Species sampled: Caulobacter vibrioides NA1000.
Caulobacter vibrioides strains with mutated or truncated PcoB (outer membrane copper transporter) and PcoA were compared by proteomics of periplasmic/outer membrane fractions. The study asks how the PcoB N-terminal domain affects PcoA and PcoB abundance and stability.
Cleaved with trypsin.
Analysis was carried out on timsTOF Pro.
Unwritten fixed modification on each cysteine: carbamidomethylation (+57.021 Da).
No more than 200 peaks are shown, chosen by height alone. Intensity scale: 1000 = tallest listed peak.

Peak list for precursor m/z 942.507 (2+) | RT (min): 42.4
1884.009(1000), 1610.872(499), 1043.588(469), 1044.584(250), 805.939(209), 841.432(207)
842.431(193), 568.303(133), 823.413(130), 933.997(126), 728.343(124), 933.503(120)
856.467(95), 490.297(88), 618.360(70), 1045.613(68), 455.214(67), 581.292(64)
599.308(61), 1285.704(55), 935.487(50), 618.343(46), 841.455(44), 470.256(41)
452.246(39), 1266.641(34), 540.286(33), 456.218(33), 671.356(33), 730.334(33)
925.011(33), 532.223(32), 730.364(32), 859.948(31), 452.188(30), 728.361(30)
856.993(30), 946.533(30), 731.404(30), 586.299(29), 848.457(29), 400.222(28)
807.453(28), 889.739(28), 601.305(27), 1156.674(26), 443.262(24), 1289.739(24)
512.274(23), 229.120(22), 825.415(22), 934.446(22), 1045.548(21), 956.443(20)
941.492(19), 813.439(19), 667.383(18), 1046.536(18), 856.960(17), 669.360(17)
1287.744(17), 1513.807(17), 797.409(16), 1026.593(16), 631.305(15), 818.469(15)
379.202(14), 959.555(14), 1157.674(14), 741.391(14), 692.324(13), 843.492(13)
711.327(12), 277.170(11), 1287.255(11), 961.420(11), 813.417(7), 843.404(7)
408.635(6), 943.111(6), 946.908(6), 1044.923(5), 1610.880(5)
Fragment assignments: 1884.009 -> parent | 1610.872 -> y14 | 1043.588 -> y9 | 1044.584 -> y9 M+1 | 805.939 -> y14++ | 841.432 -> b8 | 842.431 -> b8 M+1 | 823.413 -> b8-H2O | 933.997 -> parent-H2O++ M+1 | 728.343 -> b7 | 933.503 -> parent-H2O++ | 856.467 -> y15++ | 490.297 -> y4 | 618.360 -> y5 | 455.214 -> int. PVEE | 581.292 -> b6-H2O | 599.308 -> b6 | 1285.704 -> y11 | 470.256 -> b5 | 452.246 -> b5-H2O | 1266.641 -> b12 | 456.218 -> int. PVEE M+1 | 946.533 -> y8 | 1156.674 -> y10 | 229.120 -> int. VE | 813.439 -> a8 | 1513.807 -> y13 | 818.469 -> y7 | 1157.674 -> y10 M+1
Top candidate: TATPVEEIPQSIQTLTR, probability 0.99
Modifications: none
Calculated monoisotopic mass: 1883.0000 Da
Share of listed intensity explained: 76%
Cleavages seen: 11 of 16
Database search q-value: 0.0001
Protein match: Ferrichrome-iron receptor (CCNA_01856, A0A0H3C999)
Residues: 92-108
Species: Caulobacter vibrioides
Precursor neutral mass: 1882.999 Da
Order not shown by the fragments: T1-A2, S11-I12, T14-R17